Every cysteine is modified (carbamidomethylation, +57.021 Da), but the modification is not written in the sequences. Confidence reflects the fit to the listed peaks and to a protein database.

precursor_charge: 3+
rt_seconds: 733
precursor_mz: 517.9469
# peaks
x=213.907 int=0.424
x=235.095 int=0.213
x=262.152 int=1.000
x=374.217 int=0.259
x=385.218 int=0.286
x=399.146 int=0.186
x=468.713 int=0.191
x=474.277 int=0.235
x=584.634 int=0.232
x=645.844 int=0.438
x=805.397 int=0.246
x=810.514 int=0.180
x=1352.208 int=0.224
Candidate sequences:
#1 RLDKPHK(+72.02)DLDSR | low, 40%
#2 none of these | low, 60%
Peak identities: 262.15 = y2 | 374.22 = b6++ | 385.22 = b3 | 474.28 = b7++ | 645.84 = b10++ | 805.40 = y6

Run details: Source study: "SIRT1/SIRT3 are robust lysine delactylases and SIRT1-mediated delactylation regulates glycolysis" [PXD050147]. Sample origin: Homo sapiens. Experimental condition: strain: HepG2; material: cells; health: hepatoblastoma; genotype: wild type; extract: lysine lactylation peptide enrichment (pan anti-Kla). The digestion used trypsin. How were the spectra acquired? On Q Exactive HF, using HCD.